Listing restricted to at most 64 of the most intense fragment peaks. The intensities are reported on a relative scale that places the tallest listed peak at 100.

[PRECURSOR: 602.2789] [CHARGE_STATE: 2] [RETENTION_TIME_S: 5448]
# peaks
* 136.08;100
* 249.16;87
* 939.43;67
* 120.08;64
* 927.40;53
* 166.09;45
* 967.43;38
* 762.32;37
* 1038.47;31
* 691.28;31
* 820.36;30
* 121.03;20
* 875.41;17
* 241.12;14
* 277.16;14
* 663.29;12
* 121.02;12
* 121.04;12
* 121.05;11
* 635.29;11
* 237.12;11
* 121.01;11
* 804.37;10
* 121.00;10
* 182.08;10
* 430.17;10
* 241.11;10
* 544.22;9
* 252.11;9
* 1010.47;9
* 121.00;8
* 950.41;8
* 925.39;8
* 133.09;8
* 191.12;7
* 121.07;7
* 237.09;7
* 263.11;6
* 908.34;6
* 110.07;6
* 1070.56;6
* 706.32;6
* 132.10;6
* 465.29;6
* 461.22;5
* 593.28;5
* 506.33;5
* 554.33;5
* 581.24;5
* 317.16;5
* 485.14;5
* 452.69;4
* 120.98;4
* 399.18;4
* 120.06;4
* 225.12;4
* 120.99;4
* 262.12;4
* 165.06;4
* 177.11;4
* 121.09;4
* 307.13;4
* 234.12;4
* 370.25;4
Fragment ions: {"166.09": "y1 +F", "237.12": "y2 +A", "635.29": "y5 +HNF", "927.40": "y7 +YE", "277.16": "b2 +YL", "706.32": "b5 +YEH", "820.36": "b6 +N", "967.43": "b7 +F", "1038.47": "b8 +A", "950.41": "b7-NH3", "249.16": "a2", "939.43": "a7", "1010.47": "a8", "234.12": "internal NF-CO", "252.11": "internal HN", "262.12": "internal NF", "399.18": "internal HNF", "430.17": "internal YEH", "544.22": "internal YEHN", "110.07": "H immonium", "120.08": "F immonium", "136.08": "Y immonium"}
Assignment: YLYEHNFAF
Certainty: firm, 99%
Other candidates: none in contention
Formula: C60H74N12O15
Monoisotopic mass: 1202.5397 Da
Precursor error: +3.0 ppm
Share of listed intensity explained: 63%
Cleavages seen: 6 of 8
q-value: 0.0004
Protein: GPI alpha-1,6-mannosyltransferase 2 (PIGV, Q9NUD9)
Residues: 79-87
Observed mass: 1202.543 Da
Order not shown by the fragments: Y1-L2, Y3-E4

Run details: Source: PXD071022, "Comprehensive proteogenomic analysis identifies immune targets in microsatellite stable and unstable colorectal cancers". Species: Homo sapiens. Conditions of this sample: material: primary tumor tissue (colon); clinical group: colorectal adenocarcinoma; extract: HLA class I peptides (W6/32 immunoprecipitation). The peptides went into the measurement without being digested by a protease. Acquisition was done on Orbitrap Ascend.